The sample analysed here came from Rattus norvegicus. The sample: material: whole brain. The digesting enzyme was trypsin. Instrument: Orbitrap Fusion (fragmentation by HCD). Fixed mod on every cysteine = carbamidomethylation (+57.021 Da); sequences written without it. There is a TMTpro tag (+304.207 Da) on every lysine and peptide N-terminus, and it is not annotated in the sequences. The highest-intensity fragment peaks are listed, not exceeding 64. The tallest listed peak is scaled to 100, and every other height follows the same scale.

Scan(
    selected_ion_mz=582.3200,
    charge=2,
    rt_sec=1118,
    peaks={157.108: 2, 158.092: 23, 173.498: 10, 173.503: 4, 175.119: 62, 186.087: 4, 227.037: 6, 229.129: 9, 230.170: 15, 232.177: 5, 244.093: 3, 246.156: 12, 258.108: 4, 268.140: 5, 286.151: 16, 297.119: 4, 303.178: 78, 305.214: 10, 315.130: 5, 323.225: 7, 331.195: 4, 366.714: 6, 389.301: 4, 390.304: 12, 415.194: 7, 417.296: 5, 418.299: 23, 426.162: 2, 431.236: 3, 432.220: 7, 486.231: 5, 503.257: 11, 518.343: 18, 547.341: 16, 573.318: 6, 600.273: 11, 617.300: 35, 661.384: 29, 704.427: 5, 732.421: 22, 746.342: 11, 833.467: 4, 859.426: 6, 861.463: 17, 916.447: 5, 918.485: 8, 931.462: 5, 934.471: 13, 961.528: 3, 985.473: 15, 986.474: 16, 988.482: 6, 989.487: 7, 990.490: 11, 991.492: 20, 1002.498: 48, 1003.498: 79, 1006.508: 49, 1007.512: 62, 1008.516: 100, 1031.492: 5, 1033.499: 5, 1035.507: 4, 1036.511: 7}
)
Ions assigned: y1 175.12 | y2 246.16 | y3 303.18 | y4 431.24 | y6 617.30 | y7 746.34 | b1 418.30 | b2 547.34 | b5 861.46 | b6 918.49 | y1-18 157.11 | y1-17 158.09 | y2-17 229.13 | y3-17 286.15 | y6-17 600.27 | a1 390.30 | a5 833.47 | p-18^2 573.32 | int(ADQ) 315.13 | intact tag 305.21
Call: IEADQGAR (very strong, 98%)
Mods: only the fixed ones | Calculated monoisotopic mass: 1162.6267 Da | Error: -1.1 ppm | Share of listed intensity explained: 36% | Backbone bonds with an ion: 6 of 7 | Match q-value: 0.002 | From protein: Complement C3 (C3, Q2UVX4) | Location: 583-590 | Organism: Bos taurus | Observed mass: 1162.625 Da | Residues whose order the peaks leave open: A3-D4